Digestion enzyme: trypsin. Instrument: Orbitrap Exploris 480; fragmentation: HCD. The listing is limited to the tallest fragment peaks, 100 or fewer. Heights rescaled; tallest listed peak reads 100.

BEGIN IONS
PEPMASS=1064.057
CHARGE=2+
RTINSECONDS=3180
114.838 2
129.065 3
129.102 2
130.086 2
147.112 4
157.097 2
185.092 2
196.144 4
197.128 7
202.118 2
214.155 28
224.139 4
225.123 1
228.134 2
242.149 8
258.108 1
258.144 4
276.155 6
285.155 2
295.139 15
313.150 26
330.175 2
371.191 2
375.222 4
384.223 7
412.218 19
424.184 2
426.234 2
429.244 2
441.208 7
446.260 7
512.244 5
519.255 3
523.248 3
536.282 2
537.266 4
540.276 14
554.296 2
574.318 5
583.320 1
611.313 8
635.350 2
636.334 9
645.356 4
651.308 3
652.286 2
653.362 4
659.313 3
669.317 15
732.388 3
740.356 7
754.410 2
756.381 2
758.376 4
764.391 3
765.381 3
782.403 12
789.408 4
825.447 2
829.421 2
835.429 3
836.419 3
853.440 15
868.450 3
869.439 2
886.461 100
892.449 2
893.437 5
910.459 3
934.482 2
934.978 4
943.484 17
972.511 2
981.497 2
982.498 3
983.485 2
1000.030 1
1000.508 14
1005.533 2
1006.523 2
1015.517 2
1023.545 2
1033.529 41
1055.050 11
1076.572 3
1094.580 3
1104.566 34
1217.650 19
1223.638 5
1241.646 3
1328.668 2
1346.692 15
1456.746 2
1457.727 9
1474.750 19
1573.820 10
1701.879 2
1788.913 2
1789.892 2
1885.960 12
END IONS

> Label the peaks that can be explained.
886.461 y9, 1033.529 y10, 1104.566 y11, 214.155 a2, 313.150 internal-PSQ, 1217.650 y12, 1474.750 y14, 412.218 internal-PSQV, 943.484 y18^2, 1346.692 y13, 295.139 internal-PSQ-H2O, 669.317 internal-PSQVQE, 540.276 internal-PSQVQ, 1885.960 y18, 1055.050 precursor-H2O^2, 1573.820 y15, 1457.727 y14-NH3, 636.334 b6-NH3, 242.149 b2, 441.208 internal-PGSAQ, 446.260 y4, 276.155 y2, 893.437 b8-NH3, 512.244 internal-PGSAQA, 1223.638 b11-H2O, 574.318 y5, 653.362 b6, 789.408 y8, 224.139 b2-H2O, 375.222 y3, 537.266 b5-NH3, 934.978 y18-NH3^2, 645.356 y6, 258.144 y2-H2O, 147.112 y1, 1241.646 b11, 764.391 b7-NH3, 1094.580 b10, 868.450 y9-H2O, 732.388 y7, 1076.572 b10-H2O, 910.459 b8, 1023.545 b9, 185.092 internal-PS, 635.350 b6-H2O, 934.482 y18-H2O^2, 1456.746 y14-H2O, 426.234 b4, 228.134 internal-QV, 371.191 internal-QEL, 869.439 y9-NH3, 1015.517 y10-H2O, 554.296 b5, 536.282 b5-H2O, 129.102 y1-H2O, 1006.523 b9-NH3, 892.449 b8-H2O, 1788.913 y17, 1701.879 y16, 1005.533 b9-H2O, 130.086 y1-NH3, 157.097 internal-PS-CO, 1000.030 y19^2, 258.108 internal-QE, 225.123 b2-NH3

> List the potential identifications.
QIPSQVQELAFPGSAQAVEK, confident, 99%

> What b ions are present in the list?
b2, b4, b5, b6, b8, b9, b10 and b11.

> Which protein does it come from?
Beta-conglycinin alpha subunit 1 (CG-3, P0DO16, Glycine max), residues 549 to 568 (other genes whose proteins hold it: 5).

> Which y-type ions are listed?
y1, y2, y3, y4, y5, y6, y7, y8, y9, y10, y11, y12, y13, y14, y15, y16, y17, y18 and y19.